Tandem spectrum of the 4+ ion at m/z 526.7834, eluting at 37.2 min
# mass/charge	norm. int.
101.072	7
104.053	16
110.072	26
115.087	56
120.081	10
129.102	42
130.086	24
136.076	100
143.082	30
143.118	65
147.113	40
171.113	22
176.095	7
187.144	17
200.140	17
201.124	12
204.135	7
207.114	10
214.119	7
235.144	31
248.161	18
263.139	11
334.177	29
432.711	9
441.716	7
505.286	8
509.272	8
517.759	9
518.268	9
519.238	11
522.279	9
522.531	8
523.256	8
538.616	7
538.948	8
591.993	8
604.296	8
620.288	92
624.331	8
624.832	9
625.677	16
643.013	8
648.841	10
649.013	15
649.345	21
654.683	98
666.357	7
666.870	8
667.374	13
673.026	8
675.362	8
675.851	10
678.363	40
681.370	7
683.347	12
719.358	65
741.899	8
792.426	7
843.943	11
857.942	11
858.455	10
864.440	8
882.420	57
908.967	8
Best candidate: AASTARHLYLRGGAGVGSMTK - confident
Mods: none
Molecular formula: C89H150N30O27S
Precursor error: +1.8 ppm
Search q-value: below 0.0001
Protein: Small ribosomal subunit protein eS19 (Rps19, Q9CZX8)
Neutral mass: 2103.104 Da
Order not fixed by the main ion series: A5-L8, Y9-G15, G17-M19
Peak labels: 104.053: imm. M; 110.072: imm. H; 115.087: a2; 129.102: y1-H2O; 130.086: y1-NH3; 136.076: imm. Y; 143.082: b2; 147.113: y1; 214.119: int(GVG); 248.161: y2; 522.279: prec-H2O 4+; 522.531: prec-NH3 4+; 523.256: y5; 591.993: y17 3+; 625.677: y18 3+; 648.841: y13 2+; 654.683: y19 3+; 678.363: y20 3+; 741.899: b15 2+
Likely also present: GLYVTDQEK [z=2] - 171.113: b2; 334.177: b3; 519.238: y4; 620.288: y5; 719.358: y6; 882.420: y7

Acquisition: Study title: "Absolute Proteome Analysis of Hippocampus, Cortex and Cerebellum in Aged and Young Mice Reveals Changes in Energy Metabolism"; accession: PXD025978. The sample was prepared from Mus musculus. Peptides were produced with trypsin as the protease. Fragmentation: HCD; instrument: Q Exactive HF.